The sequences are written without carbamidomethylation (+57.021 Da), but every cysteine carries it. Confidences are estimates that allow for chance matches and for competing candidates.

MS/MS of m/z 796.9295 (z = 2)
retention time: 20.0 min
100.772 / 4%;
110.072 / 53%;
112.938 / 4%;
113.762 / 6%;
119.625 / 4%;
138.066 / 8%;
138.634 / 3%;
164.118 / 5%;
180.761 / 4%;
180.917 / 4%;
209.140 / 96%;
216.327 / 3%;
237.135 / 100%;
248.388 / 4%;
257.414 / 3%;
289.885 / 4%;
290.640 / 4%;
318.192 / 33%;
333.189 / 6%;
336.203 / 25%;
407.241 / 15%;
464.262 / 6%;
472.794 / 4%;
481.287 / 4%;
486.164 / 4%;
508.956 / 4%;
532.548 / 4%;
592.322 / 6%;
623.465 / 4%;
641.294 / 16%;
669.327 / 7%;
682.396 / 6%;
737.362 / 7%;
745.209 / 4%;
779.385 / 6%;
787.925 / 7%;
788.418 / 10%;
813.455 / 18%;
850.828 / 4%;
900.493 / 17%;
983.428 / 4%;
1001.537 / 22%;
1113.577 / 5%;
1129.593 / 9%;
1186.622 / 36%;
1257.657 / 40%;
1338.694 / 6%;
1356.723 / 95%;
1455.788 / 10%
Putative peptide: HVVAGQTSPANVVGTR (confident, 99%)
Formula: C67H113N23O22; Calculated monoisotopic mass: 1591.8431 Da; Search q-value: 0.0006; Precursor neutral mass: 1591.844 Da; Peptide ends: one end was not made by the enzyme; Residues whose order the peaks leave open: P9-V13, G14-R16
Identified fragments:
ion	m/z
H immonium	110.072
a2	209.140
b2	237.135
b3-H2O	318.192
y3	333.189
b3	336.203
b4	407.241
b5	464.262
b6	592.322
precursor-H2O^2+	787.925
precursor-NH3^2+	788.418
y8	813.455
y9	900.493
y10	1001.537
y11	1129.593
y12	1186.622
y13	1257.657
y14	1356.723
y15	1455.788

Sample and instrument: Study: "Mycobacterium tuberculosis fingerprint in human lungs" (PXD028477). The study covers Homo sapiens and Mycobacterium tuberculosis H37Rv. Experimental condition: material: exhaled breath condensate; extract: total protein, trypsin digest. The protease used was trypsin. Note that the instrument was Q Exactive HF-X.